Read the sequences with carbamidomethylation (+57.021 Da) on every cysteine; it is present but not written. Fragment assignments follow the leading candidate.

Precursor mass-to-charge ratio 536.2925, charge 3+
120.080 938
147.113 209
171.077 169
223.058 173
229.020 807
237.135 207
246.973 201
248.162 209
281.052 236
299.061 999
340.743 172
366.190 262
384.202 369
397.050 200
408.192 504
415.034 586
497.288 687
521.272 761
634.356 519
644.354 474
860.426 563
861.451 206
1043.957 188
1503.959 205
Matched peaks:
mz,ion
120.08,Imm-F
147.11,y1
237.14,b2
248.16,y2
366.19,b3-18
384.20,b3
408.19,y3
497.29,b4
521.27,y4
634.36,y5
644.35,b5
860.43,b7
Potential peptides: {"HVFLFTDLLLCTK": 0.99}
Modifications: only the fixed ones
Chemical formula: C76H119N17O19S
Explained intensity: 58%
Species: Homo sapiens

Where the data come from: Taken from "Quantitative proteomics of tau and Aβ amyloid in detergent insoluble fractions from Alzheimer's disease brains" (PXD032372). Taxon: Homo sapiens. Experimental condition: material: frontal cortex; clinical group: Alzheimer's disease. Cleaved with trypsin. The mass spectrometer used was Orbitrap Eclipse, with HCD as the fragmentation method.